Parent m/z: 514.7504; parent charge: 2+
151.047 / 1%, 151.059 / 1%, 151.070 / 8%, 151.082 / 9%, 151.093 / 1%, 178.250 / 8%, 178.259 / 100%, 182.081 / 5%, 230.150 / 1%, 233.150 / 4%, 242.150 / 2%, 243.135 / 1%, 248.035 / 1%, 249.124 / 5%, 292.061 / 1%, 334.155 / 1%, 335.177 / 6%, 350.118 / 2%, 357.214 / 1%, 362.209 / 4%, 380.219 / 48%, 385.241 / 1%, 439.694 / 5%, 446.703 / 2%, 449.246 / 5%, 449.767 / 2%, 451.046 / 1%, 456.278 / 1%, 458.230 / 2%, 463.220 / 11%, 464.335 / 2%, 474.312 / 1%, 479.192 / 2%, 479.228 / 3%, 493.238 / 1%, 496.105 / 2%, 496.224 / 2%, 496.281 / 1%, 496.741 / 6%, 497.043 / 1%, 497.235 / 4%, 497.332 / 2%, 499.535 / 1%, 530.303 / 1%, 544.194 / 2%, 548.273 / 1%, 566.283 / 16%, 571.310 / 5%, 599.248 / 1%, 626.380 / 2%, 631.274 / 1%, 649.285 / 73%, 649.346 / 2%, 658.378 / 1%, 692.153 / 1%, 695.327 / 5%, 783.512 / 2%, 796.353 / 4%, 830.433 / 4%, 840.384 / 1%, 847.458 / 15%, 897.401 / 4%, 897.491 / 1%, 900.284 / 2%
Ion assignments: 649.285 is b6, 380.219 is y3, 566.283 is y5, 463.220 is b4, 249.124 is int FT, 695.327 is y6, 897.401 is b8, 362.209 is y3-H2O, 233.150 is y2, 796.353 is b7, 631.274 is b6-H2O, 548.273 is y5-H2O, 840.384 is y7-H2O
Putative peptide: GLYEGEFTL
P(correct): 0.99
Close rivals: none
Chemical formula: C48H69N9O16
Calculated mass: 1027.4862 Da
Matched intensity: 43%
Backbone bonds with an ion: 5 of 8
Protein: Membrane-bound transcription factor site-1 protease (MBTPS1, Q14703)
Position in protein: 772-780
Taxon: Homo sapiens
Order not fixed by the main ion series: G1-Y3, G5-E6

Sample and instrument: This one is from Homo sapiens. These peptides were analyzed without prior protease digestion. MS/MS on Orbitrap Fusion Lumos, fragmentation by CID.